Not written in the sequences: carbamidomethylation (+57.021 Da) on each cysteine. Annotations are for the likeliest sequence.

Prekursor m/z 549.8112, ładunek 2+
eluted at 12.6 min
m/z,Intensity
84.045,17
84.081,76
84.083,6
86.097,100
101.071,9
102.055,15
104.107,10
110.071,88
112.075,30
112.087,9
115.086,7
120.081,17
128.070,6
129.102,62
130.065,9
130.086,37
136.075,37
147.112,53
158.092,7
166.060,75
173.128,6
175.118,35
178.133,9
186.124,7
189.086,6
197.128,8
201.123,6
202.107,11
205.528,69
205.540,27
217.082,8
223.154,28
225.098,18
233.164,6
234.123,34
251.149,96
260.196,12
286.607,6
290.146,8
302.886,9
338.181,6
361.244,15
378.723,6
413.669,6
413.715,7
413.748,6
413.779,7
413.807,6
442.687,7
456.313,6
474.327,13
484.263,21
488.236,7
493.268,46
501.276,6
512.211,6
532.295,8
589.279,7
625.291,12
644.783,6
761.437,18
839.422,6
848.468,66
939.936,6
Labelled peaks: 147.112 -> y1+ +K, 260.196 -> y2+ +L, 361.244 -> y3+ +T, 474.327 -> y4+ +L, 761.437 -> y7+ +ATD, 848.468 -> y8+ +S, 493.268 -> y9++ +H, 251.149 -> b2+ +IH, 338.181 -> b3+ +S, 625.291 -> b6+ +ATD, 839.422 -> b8+ +LT, 129.102 -> y1-H2O+, 130.086 -> y1-NH3+, 456.313 -> y4-H2O+, 484.263 -> y9-H2O++, 223.154 -> a2+, 189.086 -> internal TD-CO, 217.082 -> internal TD, 225.098 -> internal HS, 84.081 -> immonium K-NH3, 86.097 -> immonium L/I, 110.071 -> immonium H
Best hit: IHSATDLTLK, firm
PTMs: none
Formula: C48H83N13O16
Calculated mass: 1097.6081 Da
Taxon: Mus musculus
Order not shown by the fragments: A4-D6

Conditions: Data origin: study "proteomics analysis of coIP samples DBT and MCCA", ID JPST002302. Organism(s): Mus musculus. Experimental condition: treatment: anti-DBT antibody pull-down. The peptides result from digestion with trypsin. Note that the data were acquired on Q Exactive with HCD fragmentation.